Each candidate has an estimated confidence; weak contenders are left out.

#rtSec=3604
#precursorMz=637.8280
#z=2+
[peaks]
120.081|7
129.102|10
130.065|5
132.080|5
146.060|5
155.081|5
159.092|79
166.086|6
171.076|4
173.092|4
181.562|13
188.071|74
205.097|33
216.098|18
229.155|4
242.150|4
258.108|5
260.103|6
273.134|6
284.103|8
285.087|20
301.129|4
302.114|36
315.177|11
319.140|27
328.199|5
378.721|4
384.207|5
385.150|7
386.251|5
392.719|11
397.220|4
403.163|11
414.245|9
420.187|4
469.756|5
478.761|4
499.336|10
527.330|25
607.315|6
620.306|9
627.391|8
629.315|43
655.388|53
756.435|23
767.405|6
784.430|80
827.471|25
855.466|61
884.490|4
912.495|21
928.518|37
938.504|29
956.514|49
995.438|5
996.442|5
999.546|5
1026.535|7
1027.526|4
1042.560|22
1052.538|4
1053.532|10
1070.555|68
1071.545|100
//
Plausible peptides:
1. ASRVLQEATNW: 0.99
Elemental formula: C55H87N17O18 | Precursor error: -0.0 ppm | Bond coverage: 8 of 10 | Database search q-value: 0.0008 | Protein match: Dendrin (DDN, O94850) | Residues: 87-97
Peak labels: internal-AT-H2O = 155.081, imm W = 159.092, internal-AT = 173.092, y1 = 205.097, internal-TN = 216.098, internal-LQ = 242.150, internal-QE = 258.108, y2-H2O = 301.129, y2-NH3 = 302.114, b3 = 315.177, y2 = 319.140, b6++ = 328.199, b7-NH3++ = 384.207, a4 = 386.251, b7++ = 392.719, b4-NH3 = 397.220, y3-NH3 = 403.163, b4 = 414.245, y3 = 420.187, b9-H2O++ = 469.756, b9++ = 478.761, a5 = 499.336, b5 = 527.330, a6 = 627.391, p-NH3++ = 629.315, b6 = 655.388, a7 = 756.435, b7-NH3 = 767.405, b7 = 784.430, a8 = 827.471, b8 = 855.466, a9 = 928.518, b9-H2O = 938.504, b9 = 956.514, a10 = 1042.560, b10-H2O = 1052.538, b10-NH3 = 1053.532, b10 = 1070.555

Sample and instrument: Sample source (organism): Homo sapiens. enzyme=chymotrypsin. How were the spectra acquired? On Orbitrap Eclipse, using HCD.